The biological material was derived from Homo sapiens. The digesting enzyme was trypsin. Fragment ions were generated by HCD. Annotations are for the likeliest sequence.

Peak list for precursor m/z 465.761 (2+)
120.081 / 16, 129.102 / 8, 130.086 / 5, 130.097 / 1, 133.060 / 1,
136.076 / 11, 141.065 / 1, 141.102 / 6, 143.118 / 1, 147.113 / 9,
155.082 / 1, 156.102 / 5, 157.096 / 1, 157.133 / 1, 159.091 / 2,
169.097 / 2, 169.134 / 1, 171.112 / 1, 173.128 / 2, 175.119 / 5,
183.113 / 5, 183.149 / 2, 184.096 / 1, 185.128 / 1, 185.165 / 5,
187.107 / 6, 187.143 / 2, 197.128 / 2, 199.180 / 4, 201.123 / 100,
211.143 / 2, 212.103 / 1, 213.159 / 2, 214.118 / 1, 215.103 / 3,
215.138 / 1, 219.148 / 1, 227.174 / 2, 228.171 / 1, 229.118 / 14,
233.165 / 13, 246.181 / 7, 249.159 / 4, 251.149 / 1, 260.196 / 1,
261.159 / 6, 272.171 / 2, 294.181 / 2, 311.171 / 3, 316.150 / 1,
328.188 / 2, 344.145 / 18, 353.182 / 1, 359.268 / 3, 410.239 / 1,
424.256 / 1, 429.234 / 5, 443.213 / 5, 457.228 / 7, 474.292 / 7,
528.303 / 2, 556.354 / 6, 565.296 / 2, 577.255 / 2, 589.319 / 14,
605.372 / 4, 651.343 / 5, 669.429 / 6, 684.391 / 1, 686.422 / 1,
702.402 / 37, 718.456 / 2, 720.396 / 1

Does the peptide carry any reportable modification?
No modification to report.

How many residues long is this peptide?
Peptide length = 8 residues.

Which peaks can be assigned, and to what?
147.113 (y1 +K), 246.181 (y2 +V), 359.268 (y3 +L), 474.292 (y4 +D), 589.319 (y5 +D), 702.402 (y6 +I), 229.118 (b2 +DI), 457.228 (b4 +ID), 129.102 (y1-H2O), 130.086 (y1-NH3), 228.171 (y2-H2O), 684.391 (y6-H2O), 201.123 (a2), 429.234 (a4), 185.165 (internal LV-CO), 199.180 (internal II-CO), 213.159 (internal LV), 227.174 (internal II), 328.188 (internal DLV), 344.145 (internal IDD), 443.213 (internal DDLV)

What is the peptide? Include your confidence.
DIIDDLVK - almost certain